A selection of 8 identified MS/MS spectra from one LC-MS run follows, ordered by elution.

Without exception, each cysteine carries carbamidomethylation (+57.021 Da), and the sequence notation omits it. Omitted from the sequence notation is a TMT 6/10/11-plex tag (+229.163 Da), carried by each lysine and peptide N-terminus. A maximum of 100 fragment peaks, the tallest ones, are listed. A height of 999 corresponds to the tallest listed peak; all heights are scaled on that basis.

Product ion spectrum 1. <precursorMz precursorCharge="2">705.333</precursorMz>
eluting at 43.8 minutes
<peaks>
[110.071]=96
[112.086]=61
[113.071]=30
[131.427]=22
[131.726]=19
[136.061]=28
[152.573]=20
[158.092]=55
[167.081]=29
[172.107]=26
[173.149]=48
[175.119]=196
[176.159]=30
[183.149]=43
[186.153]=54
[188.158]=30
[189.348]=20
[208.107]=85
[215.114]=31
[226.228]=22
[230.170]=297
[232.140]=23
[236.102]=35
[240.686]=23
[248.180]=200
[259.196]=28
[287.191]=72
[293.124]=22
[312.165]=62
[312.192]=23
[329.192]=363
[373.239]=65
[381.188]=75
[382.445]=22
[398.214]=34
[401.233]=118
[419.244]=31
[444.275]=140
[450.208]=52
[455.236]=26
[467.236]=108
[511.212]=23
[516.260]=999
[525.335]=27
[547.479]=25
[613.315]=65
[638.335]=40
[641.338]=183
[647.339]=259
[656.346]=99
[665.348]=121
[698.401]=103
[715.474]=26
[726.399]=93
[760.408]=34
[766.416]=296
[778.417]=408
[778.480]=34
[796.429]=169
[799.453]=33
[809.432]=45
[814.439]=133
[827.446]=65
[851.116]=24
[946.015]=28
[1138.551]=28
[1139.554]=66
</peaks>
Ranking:
* GNDPLTSS(+79.97)PGR (95%)
Calculated mass: 1408.6551 Da | Intensity explained: 50% | Cleavages seen: 9 of 10 | Precursor neutral mass: 1408.651 Da
Assignments: 112.086 [imm(R-NH3)], 158.092 [y1-NH3], 175.119 [y1], 215.114 [y2-NH3], 230.170 [cleaved tag], 232.140 [y2], 259.196 [a1], 287.191 [b1], 312.165 [y3-NH3], 312.192 [int(PLT)], 329.192 [y3], 373.239 [a2], 398.214 [y4-H3PO4], 401.233 [b2], 516.260 [b3], 613.315 [b4], 656.346 [prec-H3PO4^2], 698.401 [a5], 726.399 [b5], 796.429 [y8-H3PO4], 799.453 [a6], 809.432 [b6-H2O], 827.446 [b6]

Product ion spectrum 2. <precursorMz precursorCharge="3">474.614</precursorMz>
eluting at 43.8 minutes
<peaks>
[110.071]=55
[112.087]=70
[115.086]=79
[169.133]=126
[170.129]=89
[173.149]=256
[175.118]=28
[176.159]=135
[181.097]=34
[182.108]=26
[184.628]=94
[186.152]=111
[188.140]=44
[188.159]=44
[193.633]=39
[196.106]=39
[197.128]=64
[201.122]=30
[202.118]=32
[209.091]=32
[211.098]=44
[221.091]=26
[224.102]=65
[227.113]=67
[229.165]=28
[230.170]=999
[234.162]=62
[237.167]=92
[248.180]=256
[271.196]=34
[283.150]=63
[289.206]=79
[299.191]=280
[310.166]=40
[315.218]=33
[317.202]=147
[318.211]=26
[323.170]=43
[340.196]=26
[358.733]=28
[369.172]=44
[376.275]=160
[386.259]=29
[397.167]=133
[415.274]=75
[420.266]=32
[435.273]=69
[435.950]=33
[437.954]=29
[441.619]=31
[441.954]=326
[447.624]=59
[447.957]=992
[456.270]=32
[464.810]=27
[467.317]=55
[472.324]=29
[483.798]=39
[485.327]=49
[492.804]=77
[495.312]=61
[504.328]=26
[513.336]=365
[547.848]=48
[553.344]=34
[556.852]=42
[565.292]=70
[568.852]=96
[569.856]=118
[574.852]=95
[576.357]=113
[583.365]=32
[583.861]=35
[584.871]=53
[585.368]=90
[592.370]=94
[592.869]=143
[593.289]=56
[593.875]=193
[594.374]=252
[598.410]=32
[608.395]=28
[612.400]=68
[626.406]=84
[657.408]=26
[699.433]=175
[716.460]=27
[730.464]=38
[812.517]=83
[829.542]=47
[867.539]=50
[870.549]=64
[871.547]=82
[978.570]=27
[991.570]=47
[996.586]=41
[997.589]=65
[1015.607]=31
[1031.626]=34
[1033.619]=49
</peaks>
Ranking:
* S(+79.97)PVKTVPR (90%)
Calculated mass: 1420.8209 Da | Intensity explained: 26% | Cleavages seen: 4 of 7 | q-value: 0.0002 | Precursor neutral mass: 1420.820 Da
Assignments: 112.087 [imm(R-NH3)], 175.118 [y1], 230.170 [cleaved tag], 369.172 [a1], 397.167 [b1], 415.274 [y5^2], 441.954 [prec-H3PO4^3], 464.810 [y6^2], 495.312 [b3-H3PO4], 504.328 [y7-H2O^2], 513.336 [y7^2], 565.292 [a3], 593.289 [b3], 812.517 [y5-NH3], 829.542 [y5]

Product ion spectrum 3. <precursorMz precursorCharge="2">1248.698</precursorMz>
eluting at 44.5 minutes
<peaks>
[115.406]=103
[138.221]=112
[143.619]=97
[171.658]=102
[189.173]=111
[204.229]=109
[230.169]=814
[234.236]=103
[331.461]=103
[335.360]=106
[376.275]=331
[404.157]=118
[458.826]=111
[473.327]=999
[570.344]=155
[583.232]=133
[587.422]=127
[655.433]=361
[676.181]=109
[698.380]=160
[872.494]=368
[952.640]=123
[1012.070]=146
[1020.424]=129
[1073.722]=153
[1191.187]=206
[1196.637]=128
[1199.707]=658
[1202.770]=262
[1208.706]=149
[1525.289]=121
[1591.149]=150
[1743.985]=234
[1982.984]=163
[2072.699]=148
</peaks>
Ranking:
* KKEEPSQNDIS(+79.97)PK (99%)
Calculated mass: 2495.3808 Da | Intensity explained: 61% | Cleavages seen: 6 of 12 | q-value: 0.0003 | Precursor neutral mass: 2495.381 Da
Assignments: 230.169 [cleaved tag], 376.275 [y1], 473.327 [y2], 587.422 [b1], 655.433 [y4-H3PO4], 872.494 [b9^2], 1012.070 [b12-H3PO4^2], 1073.722 [b3], 1196.637 [y9-H3PO4], 1199.707 [prec-H3PO4^2], 1202.770 [b4], 1743.985 [b9]

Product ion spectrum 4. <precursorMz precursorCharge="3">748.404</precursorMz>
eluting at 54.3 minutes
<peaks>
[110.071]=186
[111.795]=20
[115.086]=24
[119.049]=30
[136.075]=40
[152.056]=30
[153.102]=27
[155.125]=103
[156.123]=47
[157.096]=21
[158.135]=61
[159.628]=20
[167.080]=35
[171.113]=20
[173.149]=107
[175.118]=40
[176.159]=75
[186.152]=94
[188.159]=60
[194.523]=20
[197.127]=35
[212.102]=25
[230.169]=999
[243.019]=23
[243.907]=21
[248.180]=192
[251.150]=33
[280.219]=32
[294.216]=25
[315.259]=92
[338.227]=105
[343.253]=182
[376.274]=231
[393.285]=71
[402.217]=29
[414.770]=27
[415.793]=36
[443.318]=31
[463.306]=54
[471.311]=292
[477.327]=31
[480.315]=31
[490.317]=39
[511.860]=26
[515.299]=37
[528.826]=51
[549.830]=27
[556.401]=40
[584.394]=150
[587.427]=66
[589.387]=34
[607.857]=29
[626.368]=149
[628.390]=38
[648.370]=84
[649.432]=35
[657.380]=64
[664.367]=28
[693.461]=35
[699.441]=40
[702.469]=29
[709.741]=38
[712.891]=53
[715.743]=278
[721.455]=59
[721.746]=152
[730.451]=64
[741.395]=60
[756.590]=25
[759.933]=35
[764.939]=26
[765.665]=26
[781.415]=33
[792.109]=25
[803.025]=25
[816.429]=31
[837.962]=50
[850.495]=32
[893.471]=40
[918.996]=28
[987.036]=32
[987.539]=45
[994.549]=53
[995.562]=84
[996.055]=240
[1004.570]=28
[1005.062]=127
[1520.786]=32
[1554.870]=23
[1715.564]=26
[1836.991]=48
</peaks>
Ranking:
* LQLHES(+79.97)QKDYSK (99%)
Calculated mass: 2242.1967 Da | Intensity explained: 49% | Cleavages seen: 10 of 11 | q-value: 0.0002 | Precursor neutral mass: 2242.190 Da
Assignments: 110.071 [imm(H)], 136.075 [imm(Y)], 230.169 [cleaved tag], 315.259 [a1], 343.253 [b1], 376.274 [y1], 443.318 [a2], 463.306 [y2], 471.311 [b2], 549.830 [y5^2], 556.401 [a3], 584.394 [b3], 626.368 [y3], 648.370 [y7-H3PO4^2], 693.461 [a4], 712.891 [y8-H3PO4^2], 715.743 [prec-H3PO4^3], 721.455 [b4], 741.395 [y4], 781.415 [y9-H3PO4^2], 837.962 [y10-H3PO4^2], 850.495 [b5]

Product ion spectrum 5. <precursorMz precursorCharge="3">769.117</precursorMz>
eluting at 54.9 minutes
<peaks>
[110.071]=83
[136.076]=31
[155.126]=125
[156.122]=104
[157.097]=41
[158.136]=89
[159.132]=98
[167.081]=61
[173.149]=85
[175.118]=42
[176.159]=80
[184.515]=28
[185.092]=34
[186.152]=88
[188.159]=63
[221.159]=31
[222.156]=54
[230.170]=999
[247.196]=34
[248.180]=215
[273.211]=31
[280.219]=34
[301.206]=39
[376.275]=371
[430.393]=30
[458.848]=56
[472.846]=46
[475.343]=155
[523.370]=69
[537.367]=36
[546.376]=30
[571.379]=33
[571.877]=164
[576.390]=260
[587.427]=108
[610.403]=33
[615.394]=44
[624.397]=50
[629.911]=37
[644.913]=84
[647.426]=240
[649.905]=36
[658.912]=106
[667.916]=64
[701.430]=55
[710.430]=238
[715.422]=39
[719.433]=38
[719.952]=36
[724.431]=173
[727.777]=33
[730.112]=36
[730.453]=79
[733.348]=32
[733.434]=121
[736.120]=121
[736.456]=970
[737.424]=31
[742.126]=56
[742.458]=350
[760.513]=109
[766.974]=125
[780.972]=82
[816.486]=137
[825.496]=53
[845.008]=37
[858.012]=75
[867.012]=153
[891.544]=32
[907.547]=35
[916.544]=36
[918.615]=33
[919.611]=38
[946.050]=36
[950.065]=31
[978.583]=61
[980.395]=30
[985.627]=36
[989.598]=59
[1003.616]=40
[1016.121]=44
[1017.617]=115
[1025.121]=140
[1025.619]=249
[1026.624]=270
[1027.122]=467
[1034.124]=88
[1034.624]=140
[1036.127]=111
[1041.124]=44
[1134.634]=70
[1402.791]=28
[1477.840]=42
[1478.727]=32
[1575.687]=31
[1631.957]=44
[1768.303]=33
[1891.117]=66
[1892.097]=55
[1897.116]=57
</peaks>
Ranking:
* KKES(+79.97)SSMLATVK (90%)
* KKESS(+79.97)SMLATVK (5%)
Calculated mass: 2304.3299 Da | Intensity explained: 42% | Cleavages seen: 10 of 11 | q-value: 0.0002 | Precursor neutral mass: 2304.329 Da
Assignments (best match): 230.170 [cleaved tag], 376.275 [y1], 472.846 [b2^2], 475.343 [y2], 537.367 [b3^2], 571.877 [b4-H3PO4^2], 576.390 [y3], 587.427 [b1], 615.394 [b5-H3PO4^2], 647.426 [y4], 658.912 [b6-H3PO4^2], 724.431 [b7-H3PO4^2], 736.456 [prec-H3PO4^3], 760.513 [y5], 780.972 [b8-H3PO4^2], 816.486 [b9-H3PO4^2], 867.012 [b10-H3PO4^2], 891.544 [y6], 916.544 [b11-H3PO4^2], 978.583 [y7], 1134.634 [y9-H3PO4]

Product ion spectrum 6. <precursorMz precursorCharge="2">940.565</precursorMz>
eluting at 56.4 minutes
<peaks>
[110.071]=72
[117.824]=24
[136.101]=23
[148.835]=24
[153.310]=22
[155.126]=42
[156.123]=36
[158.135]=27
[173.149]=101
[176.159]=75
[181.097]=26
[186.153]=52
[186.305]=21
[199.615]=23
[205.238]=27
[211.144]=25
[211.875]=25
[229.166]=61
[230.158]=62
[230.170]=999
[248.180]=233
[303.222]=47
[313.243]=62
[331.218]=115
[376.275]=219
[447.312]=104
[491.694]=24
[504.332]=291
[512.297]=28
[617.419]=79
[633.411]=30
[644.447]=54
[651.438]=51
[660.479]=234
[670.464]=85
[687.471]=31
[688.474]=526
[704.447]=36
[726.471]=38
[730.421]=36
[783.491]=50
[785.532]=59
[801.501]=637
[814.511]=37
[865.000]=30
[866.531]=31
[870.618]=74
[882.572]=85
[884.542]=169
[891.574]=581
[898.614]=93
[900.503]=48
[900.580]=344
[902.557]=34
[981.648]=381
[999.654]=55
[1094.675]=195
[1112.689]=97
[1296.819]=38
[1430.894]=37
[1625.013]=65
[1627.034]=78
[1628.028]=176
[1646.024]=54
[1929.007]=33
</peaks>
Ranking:
* TKPLT(+79.97)PSIGAK (99%)
Calculated mass: 1879.1152 Da | Intensity explained: 67% | Cleavages seen: 10 of 10 | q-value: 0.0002 | Precursor neutral mass: 1879.115 Da
Assignments: 211.144 [int(PL)], 230.170 [cleaved tag], 303.222 [a1], 331.218 [b1], 376.275 [y1], 447.312 [y2], 504.332 [y3], 617.419 [y4], 660.479 [a2], 670.464 [b2-H2O], 688.474 [b2], 704.447 [y5], 726.471 [y10-H3PO4^2], 783.491 [y6-H2O], 785.532 [b3], 801.501 [y6], 870.618 [a4], 884.542 [y7-H3PO4], 891.574 [prec-H3PO4^2], 898.614 [b4], 981.648 [b5-H3PO4], 1094.675 [y9-H3PO4]

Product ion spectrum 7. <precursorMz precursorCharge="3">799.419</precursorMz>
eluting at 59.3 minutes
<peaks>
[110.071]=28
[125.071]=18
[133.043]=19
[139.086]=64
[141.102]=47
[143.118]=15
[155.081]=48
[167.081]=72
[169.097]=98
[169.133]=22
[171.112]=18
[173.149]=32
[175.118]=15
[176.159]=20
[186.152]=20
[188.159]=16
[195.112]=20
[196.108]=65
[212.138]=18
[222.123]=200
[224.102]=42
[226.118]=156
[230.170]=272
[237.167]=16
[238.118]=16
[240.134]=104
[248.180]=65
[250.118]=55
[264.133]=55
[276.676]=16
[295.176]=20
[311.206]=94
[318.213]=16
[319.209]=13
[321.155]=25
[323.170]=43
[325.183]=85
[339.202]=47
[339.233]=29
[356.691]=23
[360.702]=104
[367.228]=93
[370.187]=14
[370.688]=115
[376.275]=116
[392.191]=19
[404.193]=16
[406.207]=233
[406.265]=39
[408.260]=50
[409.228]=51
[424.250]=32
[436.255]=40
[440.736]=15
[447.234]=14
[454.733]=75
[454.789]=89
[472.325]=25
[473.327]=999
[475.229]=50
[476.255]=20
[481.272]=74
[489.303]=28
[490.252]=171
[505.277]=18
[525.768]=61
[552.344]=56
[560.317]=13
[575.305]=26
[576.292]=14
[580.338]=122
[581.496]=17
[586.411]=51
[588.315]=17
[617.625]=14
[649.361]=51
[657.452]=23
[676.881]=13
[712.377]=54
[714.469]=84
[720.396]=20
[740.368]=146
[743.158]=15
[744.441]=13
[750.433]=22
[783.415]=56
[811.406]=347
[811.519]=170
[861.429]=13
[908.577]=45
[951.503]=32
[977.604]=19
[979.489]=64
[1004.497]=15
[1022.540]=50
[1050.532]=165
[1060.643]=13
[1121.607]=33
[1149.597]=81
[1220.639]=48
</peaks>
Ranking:
* HGGVCAPAAVATS(+79.97)PPGAIPK (85%)
* anything else (15%)
Calculated mass: 2395.2489 Da | Intensity explained: 74% | Cleavages seen: 18 of 19 | Precursor neutral mass: 2395.235 Da
Assignments: 110.071 [imm(H)], 133.043 [imm(C(cam))], 141.102 [int(AP-CO)], 143.118 [int(AV-CO)], 155.081 [int(PG)], 169.097 [int(AP)], 171.112 [int(AV)], 195.112 [int(PP)], 226.118 [int(PGA)], 230.170 [cleaved tag], 237.167 [y2^2], 240.134 [int(APA)], 323.170 [int(PPGA)], 339.202 [int(PAAV)], 339.233 [a1], 367.228 [b1], 370.688 [b5^2], 376.275 [y1], 406.207 [b6^2], 406.265 [y6^2], 424.250 [b2], 436.255 [int(PPGAI)], 454.733 [b7^2], 454.789 [y7^2], 473.327 [y2], 481.272 [b3], 489.303 [y8-H3PO4^2], 490.252 [b8^2], 525.768 [b9^2], 552.344 [a4], 575.305 [b10^2], 580.338 [b4], 586.411 [y3], 657.452 [y4], 712.377 [a5], 714.469 [y5], 740.368 [b5], 744.441 [y14-H3PO4^2], 783.415 [a6], 811.406 [b6], 811.519 [y6], 908.577 [y7], 951.503 [a8], 977.604 [y8-H3PO4], 979.489 [b8], 1022.540 [a9], 1050.532 [b9], 1121.607 [a10], 1149.597 [b10], 1220.639 [b11]

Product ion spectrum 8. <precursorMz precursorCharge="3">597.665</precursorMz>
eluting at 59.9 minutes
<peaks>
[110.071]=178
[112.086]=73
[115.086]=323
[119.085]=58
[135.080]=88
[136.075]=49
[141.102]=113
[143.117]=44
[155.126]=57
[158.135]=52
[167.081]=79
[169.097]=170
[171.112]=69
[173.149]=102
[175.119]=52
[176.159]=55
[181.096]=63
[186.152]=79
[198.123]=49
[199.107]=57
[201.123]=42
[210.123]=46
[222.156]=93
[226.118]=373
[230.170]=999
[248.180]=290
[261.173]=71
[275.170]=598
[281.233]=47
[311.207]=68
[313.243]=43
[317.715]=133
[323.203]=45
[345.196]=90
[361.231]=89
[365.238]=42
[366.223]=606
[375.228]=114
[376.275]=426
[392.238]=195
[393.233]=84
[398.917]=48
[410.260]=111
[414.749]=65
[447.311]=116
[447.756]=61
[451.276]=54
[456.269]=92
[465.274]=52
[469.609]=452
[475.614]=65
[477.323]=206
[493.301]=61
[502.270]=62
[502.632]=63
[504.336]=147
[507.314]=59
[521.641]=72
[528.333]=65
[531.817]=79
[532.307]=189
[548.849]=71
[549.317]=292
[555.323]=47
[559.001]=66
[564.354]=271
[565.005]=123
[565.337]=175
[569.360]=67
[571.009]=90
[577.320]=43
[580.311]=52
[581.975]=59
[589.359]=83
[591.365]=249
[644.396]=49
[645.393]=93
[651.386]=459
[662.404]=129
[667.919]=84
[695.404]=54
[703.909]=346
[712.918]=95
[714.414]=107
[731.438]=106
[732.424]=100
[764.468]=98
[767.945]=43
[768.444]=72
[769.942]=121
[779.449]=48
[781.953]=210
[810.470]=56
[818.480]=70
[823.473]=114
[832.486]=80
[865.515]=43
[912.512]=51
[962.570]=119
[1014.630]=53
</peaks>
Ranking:
* YRLS(+79.97)PTLSSTK (99%)
Calculated mass: 1789.9745 Da | Intensity explained: 38% | Cleavages seen: 9 of 10 | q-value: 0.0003 | Precursor neutral mass: 1789.973 Da
Assignments: 112.086 [imm(R-NH3)], 136.075 [imm(Y)], 230.170 [cleaved tag], 275.170 [b2^2], 365.238 [a1], 366.223 [b4-H3PO4^2], 376.275 [y1], 393.233 [b1], 414.749 [b5-H3PO4^2], 465.274 [b6-H3PO4^2], 477.323 [y2], 532.307 [b2-NH3], 564.354 [y3], 565.005 [prec-H3PO4^3], 565.337 [prec-H3PO4^3 13C], 645.393 [b3-NH3], 651.386 [y4], 731.438 [b4-H3PO4], 764.468 [y5], 865.515 [y6], 962.570 [y7]

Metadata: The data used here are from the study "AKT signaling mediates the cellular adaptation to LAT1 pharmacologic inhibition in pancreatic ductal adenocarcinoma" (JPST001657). The sample originates from Homo sapiens. The study asks how pancreatic cancer cells adapt to pharmacologic inhibition of the amino acid transporter LAT1. MIA PaCa-2 cells were treated with the LAT1 inhibitor JPH203, and a second experiment combined it with the AKT inhibitor MK-2206. Each experiment is one TMT-multiplexed set: the phosphoproteomics set was enriched by IMAC and run as several fractions, and the combination set was run as two runs. The enzyme used for digestion was trypsin. Data were collected on Q Exactive.